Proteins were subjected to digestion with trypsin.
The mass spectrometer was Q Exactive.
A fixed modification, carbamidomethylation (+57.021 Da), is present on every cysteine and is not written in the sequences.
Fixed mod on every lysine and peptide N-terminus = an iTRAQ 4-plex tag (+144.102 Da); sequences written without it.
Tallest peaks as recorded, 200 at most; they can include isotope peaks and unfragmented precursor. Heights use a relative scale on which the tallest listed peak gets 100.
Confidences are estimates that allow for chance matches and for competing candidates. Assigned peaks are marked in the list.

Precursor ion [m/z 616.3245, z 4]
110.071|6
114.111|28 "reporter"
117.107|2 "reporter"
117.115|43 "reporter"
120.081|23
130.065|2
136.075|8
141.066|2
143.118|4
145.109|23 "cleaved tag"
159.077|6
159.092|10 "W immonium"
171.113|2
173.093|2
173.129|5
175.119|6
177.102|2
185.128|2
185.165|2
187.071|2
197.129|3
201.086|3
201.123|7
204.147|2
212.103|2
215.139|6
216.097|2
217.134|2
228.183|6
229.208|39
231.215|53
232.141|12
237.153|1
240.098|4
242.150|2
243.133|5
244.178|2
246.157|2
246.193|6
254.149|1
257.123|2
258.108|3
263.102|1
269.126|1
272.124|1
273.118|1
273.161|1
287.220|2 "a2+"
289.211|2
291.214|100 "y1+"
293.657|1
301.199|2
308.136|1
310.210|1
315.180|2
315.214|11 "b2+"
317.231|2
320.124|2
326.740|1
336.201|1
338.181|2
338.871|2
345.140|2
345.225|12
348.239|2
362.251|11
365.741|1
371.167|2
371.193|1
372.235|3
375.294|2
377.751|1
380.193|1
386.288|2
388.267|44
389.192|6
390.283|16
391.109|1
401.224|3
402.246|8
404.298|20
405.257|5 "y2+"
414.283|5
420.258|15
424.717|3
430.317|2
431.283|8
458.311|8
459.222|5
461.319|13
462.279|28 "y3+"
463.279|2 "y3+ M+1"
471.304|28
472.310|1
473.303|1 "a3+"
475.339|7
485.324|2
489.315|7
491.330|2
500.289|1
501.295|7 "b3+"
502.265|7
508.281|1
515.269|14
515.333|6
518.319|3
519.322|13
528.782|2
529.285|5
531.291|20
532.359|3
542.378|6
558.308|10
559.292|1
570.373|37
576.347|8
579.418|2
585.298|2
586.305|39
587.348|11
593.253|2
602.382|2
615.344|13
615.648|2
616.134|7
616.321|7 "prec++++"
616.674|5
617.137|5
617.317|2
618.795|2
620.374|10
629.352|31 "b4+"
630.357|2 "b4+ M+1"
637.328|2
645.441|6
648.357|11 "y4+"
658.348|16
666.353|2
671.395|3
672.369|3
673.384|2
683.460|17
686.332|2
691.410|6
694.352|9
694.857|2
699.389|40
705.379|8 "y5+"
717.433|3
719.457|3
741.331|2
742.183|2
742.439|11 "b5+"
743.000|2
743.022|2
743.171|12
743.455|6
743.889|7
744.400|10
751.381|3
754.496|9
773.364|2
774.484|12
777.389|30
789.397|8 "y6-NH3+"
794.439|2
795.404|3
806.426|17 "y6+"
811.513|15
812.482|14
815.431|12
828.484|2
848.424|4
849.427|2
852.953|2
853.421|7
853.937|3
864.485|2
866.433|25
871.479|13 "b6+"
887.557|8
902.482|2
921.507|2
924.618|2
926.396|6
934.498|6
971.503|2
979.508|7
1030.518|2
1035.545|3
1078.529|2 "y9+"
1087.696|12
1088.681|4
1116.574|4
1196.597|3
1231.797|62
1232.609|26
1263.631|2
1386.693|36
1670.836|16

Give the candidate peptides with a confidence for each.
AVWQLEQGASVAGTNTGWGNK, almost certain, 99%